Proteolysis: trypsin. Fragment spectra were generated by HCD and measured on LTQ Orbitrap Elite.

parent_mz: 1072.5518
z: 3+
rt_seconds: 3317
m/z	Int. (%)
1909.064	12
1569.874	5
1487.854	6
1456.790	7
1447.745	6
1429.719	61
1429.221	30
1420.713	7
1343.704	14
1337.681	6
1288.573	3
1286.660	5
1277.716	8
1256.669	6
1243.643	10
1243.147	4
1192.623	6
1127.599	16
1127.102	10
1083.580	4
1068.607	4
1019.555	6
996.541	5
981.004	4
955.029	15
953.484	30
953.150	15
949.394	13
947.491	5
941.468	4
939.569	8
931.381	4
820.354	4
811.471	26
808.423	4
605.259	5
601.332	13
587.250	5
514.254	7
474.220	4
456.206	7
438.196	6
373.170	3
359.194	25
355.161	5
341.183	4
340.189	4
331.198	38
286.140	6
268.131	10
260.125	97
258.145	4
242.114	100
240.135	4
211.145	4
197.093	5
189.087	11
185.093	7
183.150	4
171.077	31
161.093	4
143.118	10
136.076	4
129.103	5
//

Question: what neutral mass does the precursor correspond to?
Evaluating 3 × (m/z − 1.00728) gives 3214.634 Da.

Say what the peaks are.
601.332: y5, 811.471: y7, 939.569: y8, 1068.607: y9, 1256.669: y11, 1343.704: y12, 1456.790: y13, 1569.874: y14, 1909.064: y17, 955.029: y17^2, 1019.555: y18^2, 1083.580: y19^2, 1127.102: y20^2, 1192.623: y21^2, 1243.147: y22^2, 1286.660: y23^2, 1429.221: y26^2, 189.087: b2, 260.125: b3, 359.194: b4, 1420.713: y26-17^2, 171.077: b2-18, 242.114: b3-18, 341.183: b4-18, 161.093: a2, 331.198: a4, 183.150: internal PL-28, 185.093: internal PS, 211.145: internal PL, 240.135: internal EK-18, 258.145: internal EK, 268.131: internal PST-18, 286.140: internal PST, 340.189: internal PEL, 355.161: internal QEP, 474.220: internal PSTST, 605.259: internal PSTSTM, 1127.599: y20^2 iso1, 1243.643: y22^2 iso1, 1429.719: y26^2 iso1

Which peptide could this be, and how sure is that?
#1 TSAVPSTSTMSQEPELLISGMEKPLPLRTD, probability 99%

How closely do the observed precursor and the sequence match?
The theoretical value, m/z 1072.5440, yields a relative error of +7.3 ppm.

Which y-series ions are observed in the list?
y5, y7, y8, y9, y11, y12, y13, y14, y17, y18, y19, y20, y21, y22, y23 and y26.